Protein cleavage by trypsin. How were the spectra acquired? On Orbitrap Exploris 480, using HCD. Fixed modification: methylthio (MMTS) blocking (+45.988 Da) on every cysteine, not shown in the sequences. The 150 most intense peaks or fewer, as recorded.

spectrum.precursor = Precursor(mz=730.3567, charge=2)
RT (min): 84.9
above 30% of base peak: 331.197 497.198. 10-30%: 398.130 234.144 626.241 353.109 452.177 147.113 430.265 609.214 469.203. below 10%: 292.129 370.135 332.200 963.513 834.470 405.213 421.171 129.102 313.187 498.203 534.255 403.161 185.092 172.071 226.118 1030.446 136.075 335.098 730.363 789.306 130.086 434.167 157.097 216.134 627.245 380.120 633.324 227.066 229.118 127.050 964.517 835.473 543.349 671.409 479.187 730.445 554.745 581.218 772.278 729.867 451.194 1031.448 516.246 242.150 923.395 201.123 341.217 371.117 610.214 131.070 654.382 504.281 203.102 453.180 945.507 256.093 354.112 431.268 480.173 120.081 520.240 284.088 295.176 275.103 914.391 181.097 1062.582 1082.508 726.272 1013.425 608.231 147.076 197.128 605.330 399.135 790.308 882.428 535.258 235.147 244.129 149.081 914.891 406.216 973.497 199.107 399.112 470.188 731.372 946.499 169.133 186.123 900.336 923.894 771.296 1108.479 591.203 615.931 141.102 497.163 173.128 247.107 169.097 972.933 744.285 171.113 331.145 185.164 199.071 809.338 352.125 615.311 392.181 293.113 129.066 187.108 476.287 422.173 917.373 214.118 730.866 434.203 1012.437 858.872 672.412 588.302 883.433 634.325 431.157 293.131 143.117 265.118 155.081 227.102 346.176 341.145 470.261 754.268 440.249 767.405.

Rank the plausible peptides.
[-17.0265]-QDGNVEYQLVPSK
Est. probability: 99%

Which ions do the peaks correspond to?
y(1)-H2O at 129.102, y(1)-NH3 at 130.086, imm Y at 136.075, y(1) at 147.113, int(PS-CO) at 157.097, int(VP-CO) at 169.133, int(GN) at 172.071, int(PS) at 185.092, int(NV-CO) at 186.123, int(VP) at 197.128, a(2) at 199.071, int(VE-CO) at 201.123, int(NV) at 214.118, y(2)-H2O at 216.134, b(2) at 227.066, int(VE) at 229.118, y(2) at 234.144, y(2) M+1 at 235.147, int(QL) at 242.150, a(3) at 256.093, int(EY-CO) at 265.118, int(EY-H2O) at 275.103, b(3) at 284.088, int(YQ) at 292.129, int(EY) at 293.113, int(YQ) M+1 at 293.131, y(3)-H2O at 313.187, y(3) at 331.197, y(3) M+1 at 332.200, int(QLV) at 341.217, a(4) at 370.135, b(4)-H2O at 380.120, int(VEY) at 392.181, b(4) at 398.130, b(4) M+1 at 399.135, int(EYQ-H2O) at 403.161, int(YQL) at 405.213, int(YQL) M+1 at 406.216, int(EYQ) at 421.171, int(EYQ) M+1 at 422.173, y(4) at 430.265, y(4) M+1 at 431.268, a(5) at 469.203, b(5)-H2O at 479.187, b(5)-NH3 at 480.173, b(5) at 497.198, b(5) M+1 at 498.203, int(YQLV) at 504.281, int(VEYQ) at 520.240, int(EYQL) at 534.255, int(EYQL) M+1 at 535.258, y(5) at 543.349, b(6)-H2O at 608.231, b(6)-NH3 at 609.214, b(6)-NH3 M+1 at 610.214, b(6) at 626.241, b(6) M+1 at 627.245, y(6)-NH3 at 654.382, y(6) at 671.409, y(6) M+1 at 672.412, b(7)-H2O at 771.296, b(7)-NH3 at 772.278, b(7) at 789.306, b(7) M+1 at 790.308, y(7) at 834.470, y(7) M+1 at 835.473, b(8)-NH3 at 900.336, y(8)-H2O at 945.507, y(8) at 963.513, y(8) M+1 at 964.517, b(9)-H2O at 1012.437, b(9)-NH3 at 1013.425, b(9) at 1030.446, b(9) M+1 at 1031.448, y(9) at 1062.582

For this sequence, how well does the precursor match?
theoretical_mz=730.3568; error=-0.2 ppm.